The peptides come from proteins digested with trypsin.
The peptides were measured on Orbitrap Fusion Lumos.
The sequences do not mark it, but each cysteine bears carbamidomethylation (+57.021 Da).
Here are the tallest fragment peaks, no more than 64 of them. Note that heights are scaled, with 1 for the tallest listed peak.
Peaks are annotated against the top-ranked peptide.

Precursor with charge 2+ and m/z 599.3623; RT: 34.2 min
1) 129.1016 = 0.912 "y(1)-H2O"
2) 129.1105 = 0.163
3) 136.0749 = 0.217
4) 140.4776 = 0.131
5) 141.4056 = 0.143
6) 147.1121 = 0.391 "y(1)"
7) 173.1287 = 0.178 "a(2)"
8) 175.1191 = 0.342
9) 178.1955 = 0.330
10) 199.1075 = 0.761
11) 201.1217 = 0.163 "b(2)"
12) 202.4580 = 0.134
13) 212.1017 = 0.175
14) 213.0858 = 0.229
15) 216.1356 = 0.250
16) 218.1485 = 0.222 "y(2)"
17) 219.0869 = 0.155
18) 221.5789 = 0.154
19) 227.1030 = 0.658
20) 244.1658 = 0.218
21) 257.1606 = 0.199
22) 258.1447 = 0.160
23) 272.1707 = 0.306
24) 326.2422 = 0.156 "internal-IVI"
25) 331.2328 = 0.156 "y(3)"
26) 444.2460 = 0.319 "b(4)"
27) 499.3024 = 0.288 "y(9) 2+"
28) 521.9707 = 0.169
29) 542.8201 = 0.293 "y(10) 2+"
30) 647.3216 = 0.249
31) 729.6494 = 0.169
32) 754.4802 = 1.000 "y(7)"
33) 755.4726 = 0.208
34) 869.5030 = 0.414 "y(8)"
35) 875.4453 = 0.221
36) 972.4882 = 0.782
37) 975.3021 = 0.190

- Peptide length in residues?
  11 residues in total.

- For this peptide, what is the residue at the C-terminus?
  Lysine, written K.

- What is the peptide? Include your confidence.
  #1 LSKDPNIVIAK, probability 99%

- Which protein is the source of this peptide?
  Protein disulfide-isomerase A3 (PDIA3, P30101), residues 423 to 433.